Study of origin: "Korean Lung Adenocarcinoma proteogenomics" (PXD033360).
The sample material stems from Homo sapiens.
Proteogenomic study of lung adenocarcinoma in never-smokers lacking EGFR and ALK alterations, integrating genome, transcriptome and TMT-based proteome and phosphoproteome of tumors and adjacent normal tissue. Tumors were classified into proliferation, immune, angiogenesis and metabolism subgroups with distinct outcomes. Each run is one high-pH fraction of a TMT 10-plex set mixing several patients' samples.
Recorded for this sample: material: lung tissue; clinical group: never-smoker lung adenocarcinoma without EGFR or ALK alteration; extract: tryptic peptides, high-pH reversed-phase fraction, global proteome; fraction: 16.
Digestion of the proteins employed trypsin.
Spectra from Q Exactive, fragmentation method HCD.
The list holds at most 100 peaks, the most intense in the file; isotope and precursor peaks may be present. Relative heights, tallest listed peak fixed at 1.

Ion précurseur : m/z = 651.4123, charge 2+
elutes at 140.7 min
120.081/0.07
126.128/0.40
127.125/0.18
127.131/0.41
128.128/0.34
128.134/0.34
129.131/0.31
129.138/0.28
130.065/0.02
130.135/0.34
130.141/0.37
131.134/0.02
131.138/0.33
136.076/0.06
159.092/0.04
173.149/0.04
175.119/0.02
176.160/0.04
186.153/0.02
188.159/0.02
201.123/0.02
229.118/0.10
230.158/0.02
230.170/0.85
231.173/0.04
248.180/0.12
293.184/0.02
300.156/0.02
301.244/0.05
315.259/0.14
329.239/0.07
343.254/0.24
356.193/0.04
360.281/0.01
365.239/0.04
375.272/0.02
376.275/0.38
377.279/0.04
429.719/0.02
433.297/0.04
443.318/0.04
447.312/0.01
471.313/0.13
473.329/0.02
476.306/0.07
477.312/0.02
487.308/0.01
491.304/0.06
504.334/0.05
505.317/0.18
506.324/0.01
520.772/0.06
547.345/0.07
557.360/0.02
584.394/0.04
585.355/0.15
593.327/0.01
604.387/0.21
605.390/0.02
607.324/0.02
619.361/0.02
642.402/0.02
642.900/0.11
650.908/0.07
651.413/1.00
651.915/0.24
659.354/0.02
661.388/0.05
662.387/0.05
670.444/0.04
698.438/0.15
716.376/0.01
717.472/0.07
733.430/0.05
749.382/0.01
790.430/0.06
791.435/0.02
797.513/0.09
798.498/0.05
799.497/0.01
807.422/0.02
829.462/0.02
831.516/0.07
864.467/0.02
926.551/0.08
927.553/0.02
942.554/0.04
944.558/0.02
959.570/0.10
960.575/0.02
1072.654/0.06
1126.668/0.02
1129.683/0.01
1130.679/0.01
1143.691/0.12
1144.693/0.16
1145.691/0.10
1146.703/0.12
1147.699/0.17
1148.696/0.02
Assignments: 126.128 tag reporter, 127.125 tag reporter, 127.131 tag reporter, 128.128 tag reporter, 128.134 tag reporter, 129.131 tag reporter, 129.138 tag reporter, 130.135 tag reporter, 130.141 tag reporter, 131.134 tag reporter, 131.138 tag reporter, 230.170 tag ion, 231.173 tag ion M+1, 315.259 a1, 343.254 b1, 356.193 internal-QNL, 376.275 y1, 377.279 y1 M+1, 443.318 a2, 471.313 b2, 487.308 y2-H2O, 505.317 y2, 506.324 y2 M+1, 557.360 a3, 585.355 b3, 604.387 y3, 605.390 y3 M+1, 642.402 parent-H2O++, 642.900 parent-NH3++, 651.413 parent++, 651.915 parent++ M+1, 670.444 a4, 698.438 b4, 717.472 y4, 797.513 b5, 831.516 y5, 926.551 b6, 927.553 b6 M+1, 942.554 y6-NH3, 959.570 y6, 960.575 y6 M+1
Call: [+229.1629]-LQNLVEK[+229.1629]
Estimated probability: 99%
Modified residues: a TMT 6/10/11-plex tag on the N-terminus and a TMT 6/10/11-plex tag on K7
Elemental formula: C53[13C]8H106N12[15N]2O16
Monoisotopic mass: 1300.8120 Da
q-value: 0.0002
Protein: Transcription initiation factor TFIID subunit 4 (TAF4, O00268)
Taxon: Homo sapiens
Measured neutral mass: 1300.810 Da
Stretches of unproven order: none
Likely co-fragmented peptide: [+229.1629]-VFANEVNSHREQIIELDK[+229.1629] [z=4] - 476.306 b2, 491.304 y2, 547.345 b3, 661.388 b4, 733.430 y4, 790.430 b5